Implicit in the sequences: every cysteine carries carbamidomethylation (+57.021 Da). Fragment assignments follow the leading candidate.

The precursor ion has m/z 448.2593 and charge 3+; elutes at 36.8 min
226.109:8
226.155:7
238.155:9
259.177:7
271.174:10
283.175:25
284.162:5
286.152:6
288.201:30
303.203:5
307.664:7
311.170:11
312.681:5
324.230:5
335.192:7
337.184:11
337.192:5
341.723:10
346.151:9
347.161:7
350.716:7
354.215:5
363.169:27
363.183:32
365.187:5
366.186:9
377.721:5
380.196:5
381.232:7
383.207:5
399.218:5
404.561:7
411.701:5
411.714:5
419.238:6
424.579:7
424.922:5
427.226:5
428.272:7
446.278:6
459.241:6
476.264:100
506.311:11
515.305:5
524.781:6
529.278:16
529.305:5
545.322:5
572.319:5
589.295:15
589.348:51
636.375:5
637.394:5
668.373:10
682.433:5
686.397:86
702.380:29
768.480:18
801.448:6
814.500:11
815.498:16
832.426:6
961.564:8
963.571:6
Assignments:
* 363.183 = y3 +MGR
* 476.264 = y4 +I
* 589.348 = y5 +I
* 686.397 = y6 +P
* 814.500 = y7 +K
* 961.564 = y8 +F
* 636.375 = y11^2+ +NT(-18.01)L
* 424.579 = y11^3+
* 529.278 = b5
* 377.721 = b7^2+ +KP
* 346.151 = y3-NH3
* 459.241 = y4-NH3
* 572.319 = y5-NH3
* 335.192 = y6-NH3^2+
* 529.305 = y9-NH3^2+
* 365.187 = b4-NH3
* 963.571 = b9-NH3
* 226.155 = internal-KP
* 311.170 = internal-NT(-18.01)L
* 324.230 = internal-PII
Ranking: {"ANT(-18.01)LFKPIIMGR": "highly likely"}
Modifications: dehydration on T3; Chemical formula: C62H103N17O14S; Calculated monoisotopic mass: 1341.7591 Da; Share of listed intensity explained: 49%; Bond coverage: 7 of 11; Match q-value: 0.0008; From protein: Dihydrofolate reductase (CCNA_02210, A0A0H3C9U0); Species: Caulobacter vibrioides; Observed mass: 1341.756 Da

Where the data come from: This one is from Caulobacter vibrioides NA1000. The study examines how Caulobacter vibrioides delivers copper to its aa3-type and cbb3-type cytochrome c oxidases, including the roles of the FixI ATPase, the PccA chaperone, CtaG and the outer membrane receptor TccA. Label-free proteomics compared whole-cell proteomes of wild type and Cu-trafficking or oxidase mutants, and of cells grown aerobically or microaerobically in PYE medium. The sample: strain: NA1000; material: whole cells. Protease used: trypsin. Spectra from timsTOF Pro.